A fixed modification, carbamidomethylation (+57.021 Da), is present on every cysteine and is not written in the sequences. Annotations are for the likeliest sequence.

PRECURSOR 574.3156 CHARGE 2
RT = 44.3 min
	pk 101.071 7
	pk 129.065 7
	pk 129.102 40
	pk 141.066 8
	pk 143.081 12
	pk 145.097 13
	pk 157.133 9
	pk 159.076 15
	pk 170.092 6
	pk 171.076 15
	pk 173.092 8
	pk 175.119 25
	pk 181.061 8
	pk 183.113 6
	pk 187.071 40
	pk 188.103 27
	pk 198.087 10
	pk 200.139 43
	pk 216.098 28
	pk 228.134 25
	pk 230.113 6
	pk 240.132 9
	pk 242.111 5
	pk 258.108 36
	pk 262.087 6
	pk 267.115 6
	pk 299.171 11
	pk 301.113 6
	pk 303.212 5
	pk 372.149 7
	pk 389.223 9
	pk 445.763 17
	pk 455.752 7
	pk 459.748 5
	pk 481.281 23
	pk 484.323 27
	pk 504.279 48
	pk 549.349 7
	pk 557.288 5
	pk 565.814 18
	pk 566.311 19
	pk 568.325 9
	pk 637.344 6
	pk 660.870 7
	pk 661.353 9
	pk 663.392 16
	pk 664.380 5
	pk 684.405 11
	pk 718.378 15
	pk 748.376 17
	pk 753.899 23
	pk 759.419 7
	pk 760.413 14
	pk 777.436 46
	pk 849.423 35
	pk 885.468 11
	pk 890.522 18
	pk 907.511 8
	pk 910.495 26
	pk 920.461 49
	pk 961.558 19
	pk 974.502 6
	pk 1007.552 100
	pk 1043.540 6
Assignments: a2 at 159.08, y1 at 175.12, b2 at 187.07, a3 at 230.11, b3 at 258.11, y2 at 303.21, y6++ at 389.22, y7++ at 445.76, y8++ at 481.28, y4 at 549.35, y5 at 663.39, y6-NH3 at 760.41, y6 at 777.44, y7 at 890.52, y8 at 961.56
Candidates:
- GEALNNFVKR (confident, 99%)
Mods: none
Molecular formula: C50H82N16O15
Precursor mass error: +1.8 ppm
Share of listed intensity explained: 27%
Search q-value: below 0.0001
Neutral mass: 1146.617 Da
Order not shown by the fragments: G1-E2, F7-V8
Further peaks fit a co-eluting peptide: NLATSQMVQR [z=2] - b2 at 228.13, b3 at 299.17, y6 at 748.38, y7 at 849.42, y8 at 920.46

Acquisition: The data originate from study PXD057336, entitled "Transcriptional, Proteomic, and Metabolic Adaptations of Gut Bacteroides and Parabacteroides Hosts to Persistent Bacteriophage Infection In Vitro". Enzyme used for proteolysis: trypsin. Fragmentation by HCD; spectra measured on Orbitrap Exploris 480.